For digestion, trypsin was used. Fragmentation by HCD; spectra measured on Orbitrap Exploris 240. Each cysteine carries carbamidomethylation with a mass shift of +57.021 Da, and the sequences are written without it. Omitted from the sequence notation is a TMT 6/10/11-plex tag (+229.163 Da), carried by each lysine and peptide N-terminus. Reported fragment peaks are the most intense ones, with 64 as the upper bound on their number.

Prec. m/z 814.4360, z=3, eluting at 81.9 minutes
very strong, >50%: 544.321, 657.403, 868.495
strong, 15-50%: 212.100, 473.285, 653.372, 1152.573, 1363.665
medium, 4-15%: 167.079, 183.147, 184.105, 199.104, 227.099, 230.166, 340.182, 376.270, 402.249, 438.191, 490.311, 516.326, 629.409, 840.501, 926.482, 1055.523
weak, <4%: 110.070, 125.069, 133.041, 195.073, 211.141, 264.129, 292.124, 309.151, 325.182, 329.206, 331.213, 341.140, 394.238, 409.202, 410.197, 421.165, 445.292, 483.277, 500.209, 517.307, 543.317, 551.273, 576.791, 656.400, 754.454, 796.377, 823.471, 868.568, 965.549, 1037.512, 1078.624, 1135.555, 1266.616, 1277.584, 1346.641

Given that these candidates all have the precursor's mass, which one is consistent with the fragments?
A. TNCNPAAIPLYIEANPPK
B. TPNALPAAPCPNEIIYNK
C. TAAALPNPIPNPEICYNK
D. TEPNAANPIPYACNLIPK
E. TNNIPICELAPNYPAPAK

Choose C, TAAALPNPIPNPEICYNK.

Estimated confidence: confident, 99%
Peaks accounted for: 133.041 imm. C(cam), 183.147 LP-CO internal, 184.105 PN-CO internal, 199.104 PE-CO internal, 211.141 LP internal, 212.100 PN internal, 227.099 PE internal, 230.166 whole tag, 309.151 PNP internal, 325.182 LPN internal, 331.213 b1, 340.182 PEI internal, 341.140 NPE internal, 376.270 y1, 402.249 b2, 438.191 PNPE internal, 445.292 a3, 473.285 b3, 490.311 y2, 500.209 PEIC internal, 516.326 a4, 544.321 b4, 551.273 PNPEI internal, 576.791 y7++, 629.409 a5, 653.372 y3, 657.403 b5, 754.454 b6, 796.377 y4-NH3, 840.501 a7, 868.495 b7, 926.482 y5, 965.549 b8, 1037.512 y6-H2O, 1055.523 y6, 1078.624 b9, 1135.555 y7-NH3, 1152.573 y7, 1266.616 y8, 1346.641 y9-NH3, 1363.665 y9